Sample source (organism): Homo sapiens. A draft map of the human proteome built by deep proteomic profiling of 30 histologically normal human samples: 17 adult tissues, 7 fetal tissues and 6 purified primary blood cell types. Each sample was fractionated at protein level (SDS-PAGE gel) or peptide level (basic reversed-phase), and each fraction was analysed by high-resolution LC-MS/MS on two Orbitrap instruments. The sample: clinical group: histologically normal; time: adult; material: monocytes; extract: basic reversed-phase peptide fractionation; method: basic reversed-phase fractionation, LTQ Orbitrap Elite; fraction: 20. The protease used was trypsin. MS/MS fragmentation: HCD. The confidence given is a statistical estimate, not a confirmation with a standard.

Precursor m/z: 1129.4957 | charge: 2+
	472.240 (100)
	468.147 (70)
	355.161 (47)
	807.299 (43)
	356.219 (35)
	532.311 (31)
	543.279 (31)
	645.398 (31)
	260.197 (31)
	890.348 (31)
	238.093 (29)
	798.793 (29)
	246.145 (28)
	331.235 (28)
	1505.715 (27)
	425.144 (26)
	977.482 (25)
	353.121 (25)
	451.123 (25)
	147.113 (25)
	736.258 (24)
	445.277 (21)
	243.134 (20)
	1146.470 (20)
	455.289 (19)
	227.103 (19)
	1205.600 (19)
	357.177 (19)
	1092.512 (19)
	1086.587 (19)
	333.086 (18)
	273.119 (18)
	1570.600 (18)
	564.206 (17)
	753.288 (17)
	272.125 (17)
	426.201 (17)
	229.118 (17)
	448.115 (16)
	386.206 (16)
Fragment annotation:
| m/z | ion |
|---|---|
| 147.11 | y1 |
| 260.20 | y2 |
| 331.24 | y3 |
| 445.28 | y4 |
| 532.31 | y5 |
| 645.40 | y6 |
| 977.48 | y9 |
| 1092.51 | y10 |
| 1205.60 | y11 |
| 1505.72 | y13 |
| 238.09 | b2 |
| 353.12 | b3 |
| 468.15 | b4 |
| 753.29 | b7 |
| 890.35 | b8 |
| 807.30 | b14(2+) |
| 229.12 | internal DL |
| 273.12 | internal SNA |
| 333.09 | internal DC[Carbamidomethyl]G |
| 386.21 | internal LSNA |
| 448.12 | internal DC[Carbamidomethyl]GD |
Likeliest peptide: [Carbamyl]-GHDDLGDHYLDC[Carbamidomethyl]GDLSNALK
Assignment confidence: firm
Molecular formula: C93H140N28O36S; Calculated monoisotopic mass: 2256.9706 Da; Error: +2.8 ppm; Organism: Homo sapiens; Measured neutral mass: 2256.977 Da; Order not shown by the fragments: G1-H2, L5-D7, C12-D14